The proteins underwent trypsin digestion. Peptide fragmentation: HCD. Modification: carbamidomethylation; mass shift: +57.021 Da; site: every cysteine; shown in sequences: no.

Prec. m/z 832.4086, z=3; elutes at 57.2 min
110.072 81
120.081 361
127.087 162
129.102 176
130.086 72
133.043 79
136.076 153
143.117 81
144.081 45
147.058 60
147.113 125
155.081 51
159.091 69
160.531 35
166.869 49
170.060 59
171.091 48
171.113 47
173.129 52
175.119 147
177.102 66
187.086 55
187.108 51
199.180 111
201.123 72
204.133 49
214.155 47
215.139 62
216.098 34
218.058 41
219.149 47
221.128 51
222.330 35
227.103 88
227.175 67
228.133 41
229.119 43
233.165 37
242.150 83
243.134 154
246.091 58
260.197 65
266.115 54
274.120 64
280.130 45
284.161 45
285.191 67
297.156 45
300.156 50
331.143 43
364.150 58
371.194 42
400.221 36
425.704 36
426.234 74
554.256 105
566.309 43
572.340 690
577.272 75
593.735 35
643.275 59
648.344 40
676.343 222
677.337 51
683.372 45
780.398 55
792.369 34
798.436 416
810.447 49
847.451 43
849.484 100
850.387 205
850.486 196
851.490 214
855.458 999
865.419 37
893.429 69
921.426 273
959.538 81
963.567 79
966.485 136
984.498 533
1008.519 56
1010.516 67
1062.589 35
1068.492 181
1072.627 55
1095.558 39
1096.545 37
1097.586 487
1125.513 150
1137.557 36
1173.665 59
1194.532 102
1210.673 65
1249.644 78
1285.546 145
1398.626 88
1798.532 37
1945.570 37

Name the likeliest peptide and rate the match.
[+43.0058]-YRDAAVMAFGCILEGPEPSQLK
Est. probability: 0.99

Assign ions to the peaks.
147.113,y1+ +K
260.197,y2+ +L
572.340,y5+ +PSQ
798.436,y7+ +PE
855.458,y8+ +G
984.498,y9+ +E
1097.586,y10+ +L
1210.673,y11+ +I
850.387,b7+
921.426,b8+ +A
1068.492,b9+ +F
1125.513,b10+ +G
1285.546,b11+ +C
643.275,b11++
1398.626,b12+ +I
129.102,y1-H2O+
130.086,y1-NH3+
683.372,y6-H2O+
966.485,y9-H2O+
677.337,y12-NH3++
554.256,b10-H2O++
893.429,a8+
127.087,internal-GP-CO
143.117,internal-AV-CO
155.081,internal-GP
171.113,internal-AV
199.180,internal-IL-CO
214.155,internal-QL-CO
215.139,internal-LE-CO
216.098,internal-SQ
218.058,internal-GC
227.103,internal-PE
227.175,internal-IL
242.150,internal-QL
243.134,internal-LE
274.120,internal-CI
300.156,internal-LEG
331.143,internal-GCI
426.234,internal-PSQL
120.081,F immonium
133.043,C(cam) immonium
136.076,Y immonium